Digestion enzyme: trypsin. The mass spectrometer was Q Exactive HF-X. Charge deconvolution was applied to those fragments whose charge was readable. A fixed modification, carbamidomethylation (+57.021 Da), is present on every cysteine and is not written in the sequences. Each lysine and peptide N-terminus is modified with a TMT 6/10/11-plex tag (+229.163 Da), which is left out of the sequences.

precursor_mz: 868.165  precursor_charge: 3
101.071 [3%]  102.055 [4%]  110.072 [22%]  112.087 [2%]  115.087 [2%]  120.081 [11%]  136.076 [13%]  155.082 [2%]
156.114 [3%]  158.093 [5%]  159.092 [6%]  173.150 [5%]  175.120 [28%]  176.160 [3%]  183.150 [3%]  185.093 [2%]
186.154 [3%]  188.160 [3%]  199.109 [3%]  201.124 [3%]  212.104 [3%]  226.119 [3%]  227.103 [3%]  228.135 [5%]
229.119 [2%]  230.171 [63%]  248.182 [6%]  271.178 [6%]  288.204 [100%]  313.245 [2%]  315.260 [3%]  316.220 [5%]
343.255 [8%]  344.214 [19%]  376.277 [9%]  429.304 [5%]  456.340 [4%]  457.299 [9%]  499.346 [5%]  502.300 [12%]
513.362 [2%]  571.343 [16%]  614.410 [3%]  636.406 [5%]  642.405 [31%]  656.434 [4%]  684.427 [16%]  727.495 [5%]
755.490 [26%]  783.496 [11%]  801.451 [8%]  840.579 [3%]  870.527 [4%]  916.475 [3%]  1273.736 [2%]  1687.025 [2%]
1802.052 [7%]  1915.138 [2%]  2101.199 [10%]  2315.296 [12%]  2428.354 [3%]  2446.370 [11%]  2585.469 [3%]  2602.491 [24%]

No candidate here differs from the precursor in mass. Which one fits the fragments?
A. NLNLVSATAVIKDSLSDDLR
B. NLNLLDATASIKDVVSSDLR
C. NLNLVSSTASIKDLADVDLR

Candidate C, NLNLVSSTASIKDLADVDLR.

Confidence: high, 99%
Assigned peaks: [(175.120, "y1 +R"), (288.204, "y2 +L"), (502.300, "y4 +VD"), (801.451, "y7 +LAD"), (916.475, "y8 +D"), (1273.736, "y9 +K"), (344.214, "b1 +N"), (457.299, "b2 +L"), (571.343, "b3 +N"), (684.427, "b4 +L"), (783.496, "b5 +V"), (870.527, "b6 +S"), (1687.025, "b12"), (1802.052, "b13 +D"), (1915.138, "b14 +L"), (2101.199, "b16 +AD"), (2315.296, "b18 +VD"), (158.093, "y1-17"), (271.178, "y2-17"), (316.220, "a1"), (429.304, "a2"), (656.434, "a4"), (2602.491, "parent"), (201.124, "internal SI"), (228.135, "internal LN"), (229.119, "internal DL"), (112.087, "imm R-17"), (230.171, "cleaved tag")]